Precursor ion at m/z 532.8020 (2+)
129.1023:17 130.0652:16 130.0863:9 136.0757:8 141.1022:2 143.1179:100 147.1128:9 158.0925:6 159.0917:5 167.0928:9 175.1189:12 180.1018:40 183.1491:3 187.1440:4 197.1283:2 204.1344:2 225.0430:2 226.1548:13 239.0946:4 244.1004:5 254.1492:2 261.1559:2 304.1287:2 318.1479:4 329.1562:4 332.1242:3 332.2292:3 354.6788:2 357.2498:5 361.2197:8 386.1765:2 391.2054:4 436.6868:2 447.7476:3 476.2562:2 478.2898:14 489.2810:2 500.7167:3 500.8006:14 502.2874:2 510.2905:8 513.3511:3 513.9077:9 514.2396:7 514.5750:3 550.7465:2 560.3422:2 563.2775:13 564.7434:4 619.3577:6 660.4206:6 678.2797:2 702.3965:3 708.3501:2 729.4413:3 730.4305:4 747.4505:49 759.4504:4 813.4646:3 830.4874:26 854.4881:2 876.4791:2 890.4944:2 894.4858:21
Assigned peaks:
- 147.1128: y1+
- 357.2498: y3+
- 513.3511: y4+
- 660.4206: y5+
- 747.4505: y6+
- 894.4858: y7+
- 447.7476: y7++
- 318.1479: b2+
- 708.3501: b5+
- 354.6788: b5++
- 129.1023: y1-H2O+
- 130.0863: y1-NH3+
- 729.4413: y6-H2O+
- 730.4305: y6-NH3+
- 830.4874: y7-CH4SO+
- 876.4791: y7-H2O+
- 254.1492: b2-CH4SO+
- 854.4881: b7-CH4SO+
- 143.1179: a1+
- 500.8006: parent-CH4SO++
Proposed peptide: [+57.0215]-LM[+15.9949]SFRPIK
Est. probability: 80%
Precursor neutral mass: 1063.589 Da

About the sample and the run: The material is from Homo sapiens. The sample: material: lens fiber cells; extract: urea-insoluble fraction; lens region: cortex. enzyme=trypsin. Fragmentation: HCD; instrument: Q Exactive.